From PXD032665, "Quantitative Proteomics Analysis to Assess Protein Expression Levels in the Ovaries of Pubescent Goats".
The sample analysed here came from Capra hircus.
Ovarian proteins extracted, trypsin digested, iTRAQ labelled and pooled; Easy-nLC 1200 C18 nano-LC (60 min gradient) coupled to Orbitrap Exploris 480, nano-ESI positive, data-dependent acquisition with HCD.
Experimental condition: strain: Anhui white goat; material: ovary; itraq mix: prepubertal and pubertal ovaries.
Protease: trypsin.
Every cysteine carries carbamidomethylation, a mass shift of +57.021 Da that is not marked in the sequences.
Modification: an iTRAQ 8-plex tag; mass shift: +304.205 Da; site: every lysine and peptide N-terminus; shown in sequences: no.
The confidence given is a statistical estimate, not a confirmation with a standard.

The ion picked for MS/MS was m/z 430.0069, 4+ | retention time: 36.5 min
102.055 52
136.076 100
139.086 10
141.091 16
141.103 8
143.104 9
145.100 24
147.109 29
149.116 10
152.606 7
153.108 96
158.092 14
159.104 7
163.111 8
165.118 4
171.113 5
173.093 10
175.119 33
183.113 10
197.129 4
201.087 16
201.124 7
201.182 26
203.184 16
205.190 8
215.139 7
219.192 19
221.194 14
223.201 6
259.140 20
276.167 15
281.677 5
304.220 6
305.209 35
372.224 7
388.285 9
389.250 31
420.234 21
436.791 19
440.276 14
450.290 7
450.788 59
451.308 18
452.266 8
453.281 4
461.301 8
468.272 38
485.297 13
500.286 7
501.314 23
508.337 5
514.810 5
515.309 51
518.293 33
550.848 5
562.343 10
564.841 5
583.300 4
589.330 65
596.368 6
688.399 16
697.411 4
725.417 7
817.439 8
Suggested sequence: YKEVAELTR
Conf.: firm, 99%
Modifications: only the fixed ones
Backbone bonds with an ion: 8 of 8
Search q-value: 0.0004
Fragment matches:
102.055 52 immonium E
136.076 100 immonium Y
139.086 10 none
141.091 16 none
141.103 8 none
143.104 9 none
145.100 24 none
147.109 29 none
149.116 10 none
152.606 7 none
153.108 96 none
158.092 14 y1-NH3
159.104 7 none
163.111 8 none
165.118 4 none
171.113 5 int(VA)
173.093 10 int(AE-CO)
175.119 33 y1
183.113 10 none
197.129 4 int(LT-H2O)
201.087 16 int(AE)
201.124 7 none
201.182 26 none
203.184 16 none
205.190 8 none
215.139 7 int(LT)
219.192 19 none
221.194 14 none
223.201 6 none
259.140 20 y2-NH3
276.167 15 y2
281.677 5 none
304.220 6 none
305.209 35 none
372.224 7 y3-NH3
388.285 9 none
389.250 31 y3
420.234 21 none
436.791 19 none
440.276 14 a1
450.290 7 none
450.788 59 b2^2+
451.308 18 none
452.266 8 none
453.281 4 none
461.301 8 none
468.272 38 b1
485.297 13 none
500.286 7 y4-H2O
501.314 23 none
508.337 5 none
514.810 5 none
515.309 51 b3^2+
518.293 33 y4
550.848 5 none
562.343 10 none
564.841 5 b4^2+
583.300 4 none
589.330 65 y5
596.368 6 none
688.399 16 y6
697.411 4 none
725.417 7 none
817.439 8 y7